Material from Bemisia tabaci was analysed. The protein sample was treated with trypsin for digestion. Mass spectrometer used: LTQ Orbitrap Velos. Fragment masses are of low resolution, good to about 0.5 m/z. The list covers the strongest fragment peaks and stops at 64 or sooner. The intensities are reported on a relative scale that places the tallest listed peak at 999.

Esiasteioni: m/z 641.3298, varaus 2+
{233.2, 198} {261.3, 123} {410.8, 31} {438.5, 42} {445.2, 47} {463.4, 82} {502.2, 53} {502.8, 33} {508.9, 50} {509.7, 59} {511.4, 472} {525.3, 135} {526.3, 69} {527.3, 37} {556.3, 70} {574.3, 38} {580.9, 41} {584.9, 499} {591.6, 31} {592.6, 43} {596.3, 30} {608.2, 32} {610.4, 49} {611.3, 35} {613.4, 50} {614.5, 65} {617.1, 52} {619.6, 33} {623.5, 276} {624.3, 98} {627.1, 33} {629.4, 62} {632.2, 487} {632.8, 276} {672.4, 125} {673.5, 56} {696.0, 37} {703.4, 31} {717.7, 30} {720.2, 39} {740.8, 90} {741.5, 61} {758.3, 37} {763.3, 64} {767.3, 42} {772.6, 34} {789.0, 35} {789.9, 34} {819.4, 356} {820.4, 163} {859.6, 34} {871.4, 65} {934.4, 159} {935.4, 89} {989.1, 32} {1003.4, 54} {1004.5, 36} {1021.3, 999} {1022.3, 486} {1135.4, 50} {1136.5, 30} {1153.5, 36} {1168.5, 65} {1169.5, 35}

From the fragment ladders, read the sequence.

The precursor is at m/z 641.3298, its charge is 2+, and its neutral mass is 1280.645 Da.

y series read C-terminus first; origin at water plus a proton (19.018):
y 525.3: +506.3 = a gap, left open
y 672.4: +147.1 = F
y 819.4: +147.0 = F
y 934.4: +115.0 = D
y 1021.3: +86.9 = S
y 1168.5: +147.2 = F
What is left from the last y ion to MH+: 113.2 = L/I

b-ion series, N-terminus onward, starting at 1.007 (a proton):
b2 261.3: +260.3 = a gap that fits E + M, or F + L/I, or L/I + M(+15.99), or P + Y (order open)
b4 463.4: +202.1 = a gap that fits A + M, or D + S, or T + T (order open)
b5 610.4: +147.0 = F
b 1135.4: +525.0 = a gap, left open
What remains between the final b ion and the whole peptide (MH+, less water)? 128.2 = K/Q

From b 1135.4, y 525.3 and the neutral mass: 378.0 = a gap, left open

Combined: LFSDFF<378.0>(K/Q). These steps give only the mass of each gap. Each L may be isoleucine.

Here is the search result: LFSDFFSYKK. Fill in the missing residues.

The gap of 378.0 is SYK, calculated 378.190.
Total: 1280.644 Da calculated, 1280.645 Da from the precursor.

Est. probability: 99%
Fragment annotation: 525.3 -> y4, 672.4 -> y5, 819.4 -> y6, 934.4 -> y7, 1021.3 -> y8, 511.4 -> y8^2+, 1168.5 -> y9, 584.9 -> y9^2+, 261.3 -> b2, 463.4 -> b4, 610.4 -> b5, 1135.4 -> b9, 1003.4 -> y8-H2O, 445.2 -> b4-H2O, 233.2 -> a2, 632.2 -> parent-H2O^2+, 673.5 -> y5 isotope, 820.4 -> y6 isotope, 935.4 -> y7 isotope, 1022.3 -> y8 isotope, 1136.5 -> b9 isotope, 1169.5 -> y9 isotope